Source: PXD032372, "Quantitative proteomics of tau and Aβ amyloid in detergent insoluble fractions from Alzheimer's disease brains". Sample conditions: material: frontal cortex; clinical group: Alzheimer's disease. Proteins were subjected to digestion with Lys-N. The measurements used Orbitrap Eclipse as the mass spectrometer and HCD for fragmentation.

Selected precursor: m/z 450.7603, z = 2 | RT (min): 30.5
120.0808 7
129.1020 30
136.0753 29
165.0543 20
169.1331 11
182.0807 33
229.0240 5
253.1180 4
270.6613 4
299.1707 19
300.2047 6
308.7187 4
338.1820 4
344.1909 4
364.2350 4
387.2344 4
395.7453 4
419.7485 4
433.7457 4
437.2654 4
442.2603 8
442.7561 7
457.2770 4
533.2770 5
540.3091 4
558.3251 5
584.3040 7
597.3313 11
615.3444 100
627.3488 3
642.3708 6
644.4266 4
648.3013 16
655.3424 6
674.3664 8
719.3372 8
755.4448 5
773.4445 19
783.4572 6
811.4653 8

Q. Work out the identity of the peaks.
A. {"b4": 344.19, "b5": 457.28, "b6": 558.33, "b7": 615.34, "b9": 811.47, "b6-H2O": 540.31, "b6-H2O++": 270.66, "b7-H2O": 597.33, "b7-H2O++": 299.17}

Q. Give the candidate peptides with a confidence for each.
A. KGSAITGPVA (high)